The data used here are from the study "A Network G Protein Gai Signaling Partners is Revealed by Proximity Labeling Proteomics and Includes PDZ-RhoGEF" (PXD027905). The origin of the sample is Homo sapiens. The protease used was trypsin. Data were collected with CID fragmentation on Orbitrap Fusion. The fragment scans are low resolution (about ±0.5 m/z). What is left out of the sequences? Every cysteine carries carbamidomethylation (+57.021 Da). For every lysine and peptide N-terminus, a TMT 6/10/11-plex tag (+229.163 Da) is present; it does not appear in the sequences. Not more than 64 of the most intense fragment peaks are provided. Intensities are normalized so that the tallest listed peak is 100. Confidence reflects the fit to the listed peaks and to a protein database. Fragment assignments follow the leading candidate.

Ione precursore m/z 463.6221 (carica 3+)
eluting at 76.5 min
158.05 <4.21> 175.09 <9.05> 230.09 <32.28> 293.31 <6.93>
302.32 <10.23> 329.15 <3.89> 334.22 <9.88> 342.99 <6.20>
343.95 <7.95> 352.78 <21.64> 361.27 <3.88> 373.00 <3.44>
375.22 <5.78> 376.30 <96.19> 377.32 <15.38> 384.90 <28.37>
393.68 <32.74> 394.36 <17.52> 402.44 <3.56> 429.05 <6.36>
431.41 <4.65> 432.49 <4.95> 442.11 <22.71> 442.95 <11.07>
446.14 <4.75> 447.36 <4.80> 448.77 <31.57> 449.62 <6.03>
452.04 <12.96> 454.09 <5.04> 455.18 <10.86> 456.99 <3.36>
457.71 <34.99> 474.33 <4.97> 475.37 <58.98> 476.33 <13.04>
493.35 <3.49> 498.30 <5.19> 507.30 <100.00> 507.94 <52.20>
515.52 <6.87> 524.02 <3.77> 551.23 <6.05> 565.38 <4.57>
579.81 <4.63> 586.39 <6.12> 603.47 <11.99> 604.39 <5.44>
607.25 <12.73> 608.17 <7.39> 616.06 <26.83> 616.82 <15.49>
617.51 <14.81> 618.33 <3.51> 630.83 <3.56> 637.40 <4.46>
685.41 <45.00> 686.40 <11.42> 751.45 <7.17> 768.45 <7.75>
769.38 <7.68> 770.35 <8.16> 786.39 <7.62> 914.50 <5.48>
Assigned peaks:
376.30 → y1
475.37 → y2
603.47 → y3
302.32 → y3++
352.78 → y4++
402.44 → y5++
685.41 → b5
786.39 → b6
393.68 → b6++
914.50 → b7
507.30 → b8++
334.22 → b5-H2O++
768.45 → b6-H2O
384.90 → b6-H2O++
448.77 → b7-H2O++
377.32 → y1 isotope
476.33 → y2 isotope
604.39 → y3 isotope
686.40 → b5 isotope
Proposed peptide: TGPTVTQVK (confident, 99%)
Molecular formula: C56[13C]8H111N13[15N]2O18
Error: +0.3 ppm
Explained intensity: 54%
Protein match: Treacle protein (TCOF1, Q13428)
Residues: 747-755
Protein's organism: Homo sapiens
Neutral mass: 1387.844 Da
Stretches of unproven order: T1-T4